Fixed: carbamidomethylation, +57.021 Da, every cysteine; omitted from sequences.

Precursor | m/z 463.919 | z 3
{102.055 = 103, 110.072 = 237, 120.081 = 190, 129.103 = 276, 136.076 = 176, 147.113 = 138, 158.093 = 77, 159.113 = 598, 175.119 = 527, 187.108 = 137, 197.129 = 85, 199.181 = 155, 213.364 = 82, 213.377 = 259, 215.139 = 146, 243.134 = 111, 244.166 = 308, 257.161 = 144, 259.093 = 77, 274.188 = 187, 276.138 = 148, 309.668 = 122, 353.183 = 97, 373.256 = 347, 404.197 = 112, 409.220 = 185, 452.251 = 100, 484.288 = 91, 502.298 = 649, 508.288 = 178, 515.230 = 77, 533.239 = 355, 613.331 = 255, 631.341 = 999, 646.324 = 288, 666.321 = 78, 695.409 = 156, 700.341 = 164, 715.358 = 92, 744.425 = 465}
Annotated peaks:
175.119,y1
274.188,y2
373.256,y3
502.298,y4
631.341,y5
744.425,y6
276.138,b2
404.197,b3
533.239,b4
646.324,b5
158.093,y1-NH3
257.161,y2-NH3
484.288,y4-H2O
613.331,y5-H2O
515.230,b4-H2O
695.409,b6-CH4SO
215.139,internal EI-CO
243.134,internal EI
259.093,internal EE
102.055,immonium E
Call: M(+15.99)KQEILEEVVR
Match probability: 0.99
Formula: C59H104N16O20S; Calculated mass: 1388.7334 Da; Neutral mass: 1388.735 Da; Residues whose order the peaks leave open: M1-K2

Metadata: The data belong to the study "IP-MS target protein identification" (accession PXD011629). Conditions of this sample: material: SDS-PAGE gel band of immunoprecipitate; treatment: immunoprecipitation with monoclonal antibody; extract: antibody pull-down, in-gel digest. Peptides were generated by digestion with trypsin. Frag. method: HCD.